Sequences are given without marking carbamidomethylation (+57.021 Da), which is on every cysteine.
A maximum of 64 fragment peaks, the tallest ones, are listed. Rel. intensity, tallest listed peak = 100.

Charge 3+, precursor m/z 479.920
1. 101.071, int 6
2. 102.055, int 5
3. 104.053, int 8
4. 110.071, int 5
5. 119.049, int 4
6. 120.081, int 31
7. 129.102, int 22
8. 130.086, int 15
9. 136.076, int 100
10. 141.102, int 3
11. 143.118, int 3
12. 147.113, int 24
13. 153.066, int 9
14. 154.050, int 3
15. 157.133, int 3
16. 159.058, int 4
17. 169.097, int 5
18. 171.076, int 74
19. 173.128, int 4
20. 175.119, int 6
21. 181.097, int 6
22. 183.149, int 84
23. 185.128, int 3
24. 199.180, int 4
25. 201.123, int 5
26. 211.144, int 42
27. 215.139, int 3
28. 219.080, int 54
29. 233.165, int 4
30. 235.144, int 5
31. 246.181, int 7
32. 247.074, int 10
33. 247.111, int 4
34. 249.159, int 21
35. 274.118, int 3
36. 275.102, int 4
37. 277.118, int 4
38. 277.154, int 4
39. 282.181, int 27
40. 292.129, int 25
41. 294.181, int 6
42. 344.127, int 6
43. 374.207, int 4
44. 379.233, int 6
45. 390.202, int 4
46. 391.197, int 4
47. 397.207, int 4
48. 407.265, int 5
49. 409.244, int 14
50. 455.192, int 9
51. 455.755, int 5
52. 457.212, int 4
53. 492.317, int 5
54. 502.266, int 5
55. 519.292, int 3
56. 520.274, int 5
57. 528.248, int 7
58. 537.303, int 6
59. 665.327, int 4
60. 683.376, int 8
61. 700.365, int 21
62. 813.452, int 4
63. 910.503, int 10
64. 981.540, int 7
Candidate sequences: {"DMPIAPIYQYVK": "near certain, 99%"}
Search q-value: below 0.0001; Protein: Oligopeptide transport system permease protein B (oppA, B6EH49); Taxon: Aliivibrio salmonicida
Explained peaks:
m/z 147.113: y1
m/z 246.181: y2
m/z 409.244: y3
m/z 537.303: y4
m/z 700.365: y5
m/z 813.452: y6
m/z 910.503: y7
m/z 455.755: y7++
m/z 981.540: y8
m/z 247.074: b2
m/z 344.127: b3
m/z 457.212: b4
m/z 528.248: b5
m/z 129.102: y1-H2O
m/z 130.086: y1-NH3
m/z 519.292: y4-H2O
m/z 520.274: y4-NH3
m/z 219.080: a2
m/z 282.181: int PIA
m/z 374.207: int PIY
m/z 379.233: int PIAP
m/z 391.197: int QYV
m/z 455.192: int YQY
m/z 492.317: int PIAPI
m/z 502.266: int PIYQ
m/z 665.327: int PIYQY
m/z 101.071: immonium Q
m/z 104.053: immonium M
m/z 136.076: immonium Y

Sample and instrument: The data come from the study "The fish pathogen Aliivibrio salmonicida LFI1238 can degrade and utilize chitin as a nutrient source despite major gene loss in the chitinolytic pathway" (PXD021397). Species: Aliivibrio salmonicida LFI1238. Recorded for this sample: strain: LFI1238; medium: minimal medium with 1% beta-chitin as sole carbon source; time: mid-exponential phase. Enzymatic digestion was performed using trypsin. Instrument = Q Exactive; fragmentation = HCD.